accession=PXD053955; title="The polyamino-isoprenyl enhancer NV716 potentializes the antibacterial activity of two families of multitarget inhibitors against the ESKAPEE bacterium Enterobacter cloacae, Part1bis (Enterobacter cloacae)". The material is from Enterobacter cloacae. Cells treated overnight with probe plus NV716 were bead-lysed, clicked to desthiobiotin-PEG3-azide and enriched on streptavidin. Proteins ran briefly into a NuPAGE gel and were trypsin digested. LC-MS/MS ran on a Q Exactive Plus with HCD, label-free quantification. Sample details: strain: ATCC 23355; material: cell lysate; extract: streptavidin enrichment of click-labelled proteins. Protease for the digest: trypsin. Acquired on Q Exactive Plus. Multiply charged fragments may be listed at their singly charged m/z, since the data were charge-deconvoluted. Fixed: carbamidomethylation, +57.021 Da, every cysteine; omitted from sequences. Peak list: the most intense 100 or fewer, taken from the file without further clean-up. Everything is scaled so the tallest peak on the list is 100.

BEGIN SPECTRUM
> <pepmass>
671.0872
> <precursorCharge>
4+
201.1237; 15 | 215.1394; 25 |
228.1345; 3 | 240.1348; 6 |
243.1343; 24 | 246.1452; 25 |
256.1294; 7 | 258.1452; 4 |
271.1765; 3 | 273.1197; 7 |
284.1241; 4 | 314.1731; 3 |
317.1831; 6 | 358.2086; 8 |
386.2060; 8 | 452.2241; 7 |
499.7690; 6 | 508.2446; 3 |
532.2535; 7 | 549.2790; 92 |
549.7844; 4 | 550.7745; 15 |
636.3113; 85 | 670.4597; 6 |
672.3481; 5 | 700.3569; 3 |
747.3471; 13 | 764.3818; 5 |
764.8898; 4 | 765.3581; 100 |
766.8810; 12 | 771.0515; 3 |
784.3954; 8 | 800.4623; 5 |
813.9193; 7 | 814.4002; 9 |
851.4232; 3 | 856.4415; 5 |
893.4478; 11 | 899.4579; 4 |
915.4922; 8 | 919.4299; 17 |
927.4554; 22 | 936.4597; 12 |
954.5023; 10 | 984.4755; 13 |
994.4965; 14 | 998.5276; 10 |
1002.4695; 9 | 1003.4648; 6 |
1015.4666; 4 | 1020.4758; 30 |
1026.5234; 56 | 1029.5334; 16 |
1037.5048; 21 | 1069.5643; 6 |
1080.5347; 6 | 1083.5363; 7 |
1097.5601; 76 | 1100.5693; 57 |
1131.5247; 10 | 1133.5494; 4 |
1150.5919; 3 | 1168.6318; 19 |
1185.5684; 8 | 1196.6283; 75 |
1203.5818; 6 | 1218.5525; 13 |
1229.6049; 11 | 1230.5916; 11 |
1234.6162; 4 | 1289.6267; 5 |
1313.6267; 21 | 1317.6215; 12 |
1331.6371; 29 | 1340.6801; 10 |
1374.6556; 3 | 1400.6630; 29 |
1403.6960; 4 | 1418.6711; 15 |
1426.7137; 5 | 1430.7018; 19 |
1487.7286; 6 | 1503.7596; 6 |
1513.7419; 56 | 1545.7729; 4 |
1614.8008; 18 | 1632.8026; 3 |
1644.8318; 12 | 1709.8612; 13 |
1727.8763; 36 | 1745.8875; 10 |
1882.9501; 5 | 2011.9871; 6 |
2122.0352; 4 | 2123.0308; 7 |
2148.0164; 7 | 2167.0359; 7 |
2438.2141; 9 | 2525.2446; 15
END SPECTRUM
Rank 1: ISGAGIQESHVHDVTITK(+43.01)ESPNYR, 90%
Mods: carbamylation on K18; Molecular formula: C114H181N35O40; Theoretical neutral mass: 2680.3205 Da; Precursor mass error: -0.3 ppm; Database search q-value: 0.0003; Species: Enterobacter cloacae; Residues the ladder does not order: I1-S2, A4-G5, I6-H10, V11-D13, N22-R24
Peak identities:
b2	201.1237
int TI	215.1394
b3-H2O	240.1348
b3	258.1452
int SGAG	273.1197
a5	358.2086
b5	386.2060
y3	452.2241
y4-NH3	532.2535
y4	549.2790
y5	636.3113
y6-H2O	747.3471
y6	765.3581
b16-H2O^2	813.9193
b16-NH3^2	814.4002
y14^2	851.4232
y7-NH3	919.4299
y7	936.4597
y8-NH3	1020.4758
y8	1037.5048
y9-NH3	1133.5494
y9	1150.5919
y21-H2O^2	1203.5818
y10-NH3	1234.6162
b13-H2O	1313.6267
b13	1331.6371
b14	1430.7018
b15-H2O	1513.7419
b16	1644.8318
b17-H2O	1727.8763
b17	1745.8875